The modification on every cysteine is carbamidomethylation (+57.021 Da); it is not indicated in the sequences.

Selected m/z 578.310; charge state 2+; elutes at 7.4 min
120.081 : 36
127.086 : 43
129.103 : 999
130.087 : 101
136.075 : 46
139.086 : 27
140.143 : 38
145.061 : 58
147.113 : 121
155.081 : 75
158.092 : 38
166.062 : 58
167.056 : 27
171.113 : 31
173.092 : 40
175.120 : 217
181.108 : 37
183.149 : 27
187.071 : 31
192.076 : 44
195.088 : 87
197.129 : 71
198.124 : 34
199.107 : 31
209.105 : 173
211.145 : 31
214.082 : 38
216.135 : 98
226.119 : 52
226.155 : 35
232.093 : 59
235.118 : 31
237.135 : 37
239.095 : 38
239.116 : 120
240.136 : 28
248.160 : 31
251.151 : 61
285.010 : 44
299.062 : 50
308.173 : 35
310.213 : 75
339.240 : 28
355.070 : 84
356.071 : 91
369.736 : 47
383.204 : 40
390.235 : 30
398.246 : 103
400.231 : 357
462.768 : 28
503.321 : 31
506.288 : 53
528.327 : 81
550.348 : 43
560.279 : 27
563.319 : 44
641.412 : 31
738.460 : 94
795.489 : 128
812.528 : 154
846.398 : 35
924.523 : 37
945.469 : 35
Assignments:
  145.061 b2
  158.092 y1-NH3
  175.120 y1
  214.082 b3-H2O
  226.119 internal-PGA
  232.093 b3
  339.240 internal-PLK
  369.736 y7²⁺
  383.204 y4-NH3
  398.246 y8²⁺
  400.231 y4
  462.768 y9²⁺
  506.288 y10²⁺
  528.327 y5
  641.412 y6
  738.460 y7
  795.489 y8
  924.523 y9
Peptide: SGSEGPLKPGAR, probability 99%
Modifications: none
Formula: C48H82N16O17
Explained intensity: 30%
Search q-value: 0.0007
Observed mass: 1154.605 Da
Specificity: one end was not made by the enzyme
Residues whose order the peaks leave open: S1-G2, P9-A11

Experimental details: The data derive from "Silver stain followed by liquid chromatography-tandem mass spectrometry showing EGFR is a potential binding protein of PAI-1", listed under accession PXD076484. Organism of origin: Homo sapiens. Experimental condition: strain: Panc-1; material: pancreatic ductal adenocarcinoma cells; treatment: pull-down with bait Flag-PAI-1; extract: anti-Flag immunoprecipitate. The proteins underwent trypsin digestion. Which instrument and fragmentation? Q Exactive Plus and HCD.